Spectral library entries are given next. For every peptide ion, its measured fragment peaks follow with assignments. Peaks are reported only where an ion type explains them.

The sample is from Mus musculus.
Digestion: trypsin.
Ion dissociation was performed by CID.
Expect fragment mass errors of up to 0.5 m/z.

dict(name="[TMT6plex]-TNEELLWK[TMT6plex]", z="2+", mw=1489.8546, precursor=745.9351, masses=[331.20,376.28,377.20,546.30,562.24,574.16,675.27,703.26,704.12,737.04,788.34,816.29,901.35,917.45,929.56,1046.52,1115.26,1160.69], heights=[4,33,6,6,39,16,22,39,19,100,27,29,5,23,60,9,11,18], assignment=["b1","y1","y1 isotope","a3","y2","b3","y3","b4","b4 isotope","precursor-H2O++","y4","b5","a6","y5","b6","y6","b7","y7"])
Est. probability: 0.99